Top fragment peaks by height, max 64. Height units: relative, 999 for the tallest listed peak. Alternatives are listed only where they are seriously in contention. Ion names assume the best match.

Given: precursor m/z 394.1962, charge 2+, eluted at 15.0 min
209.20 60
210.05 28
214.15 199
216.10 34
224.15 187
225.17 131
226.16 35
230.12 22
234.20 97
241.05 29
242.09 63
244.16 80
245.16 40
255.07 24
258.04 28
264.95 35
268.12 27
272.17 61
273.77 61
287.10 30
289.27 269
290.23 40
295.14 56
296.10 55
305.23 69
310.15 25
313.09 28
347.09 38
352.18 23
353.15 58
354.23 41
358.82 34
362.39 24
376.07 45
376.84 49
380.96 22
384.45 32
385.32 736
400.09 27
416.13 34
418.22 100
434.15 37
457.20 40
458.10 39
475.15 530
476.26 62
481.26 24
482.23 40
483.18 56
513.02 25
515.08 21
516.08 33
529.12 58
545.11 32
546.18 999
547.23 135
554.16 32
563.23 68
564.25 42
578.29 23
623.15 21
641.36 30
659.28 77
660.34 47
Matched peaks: b2 = 225.17, y2 = 234.20, y3 = 305.23, precursor-H2O++ = 385.32, b4 = 483.18, b6 = 641.36
Leading candidate: [-17.0265]-QLEEASK 0.99
Mods: cyclisation to pyroglutamate on the N-terminus
Elemental formula: C33H54N8O14
Calculated mass: 786.3759 Da
Precursor error: +2.4 ppm
Intensity explained: 20%
Backbone bonds with an ion: 4 of 6
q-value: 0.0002
Source protein: Cell cycle protein GpsB (gpsB, P0CI74)
Protein's organism: Bacillus subtilis
Precursor neutral mass: 786.378 Da
Order taken from the database: Q1-L2

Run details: Sample organism: Bacillus subtilis subsp. subtilis NCIB 3610 = ATCC 6051 = DSM 10. Conditions of this sample: strain: NCIB 3610; material: pellicle biofilm cells; time: 32 h. The digestion used trypsin. Fragmented by HCD. Fragments were measured at unit resolution, so match them within 0.5 m/z.